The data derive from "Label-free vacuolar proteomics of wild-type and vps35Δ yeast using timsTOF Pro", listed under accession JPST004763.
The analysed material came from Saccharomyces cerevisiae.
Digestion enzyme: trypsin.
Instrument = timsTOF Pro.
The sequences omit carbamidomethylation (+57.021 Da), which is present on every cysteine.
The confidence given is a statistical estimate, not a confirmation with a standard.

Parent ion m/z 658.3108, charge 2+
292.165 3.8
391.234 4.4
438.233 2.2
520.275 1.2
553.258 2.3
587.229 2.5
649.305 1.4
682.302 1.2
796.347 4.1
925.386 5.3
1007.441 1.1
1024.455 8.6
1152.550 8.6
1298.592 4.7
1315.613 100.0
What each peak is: precursor (1315.613), y8 (1024.455), y9 (1152.550), y7 (925.386), b3 (391.234), y6 (796.347), b2 (292.165), y4 (553.258), y3 (438.233), precursor-H2O 2+ (649.305), b4 (520.275), y5 (682.302)
Sequence: YKVENEDQYK 99%
Formula: C58H86N14O21 | Monoisotopic mass: 1314.6092 Da | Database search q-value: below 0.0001 | Protein: Cytochrome c oxidase subunit 6, mitochondrial (COX6, P00427) | Measured neutral mass: 1314.607 Da | Residues whose order the peaks leave open: Q8-K10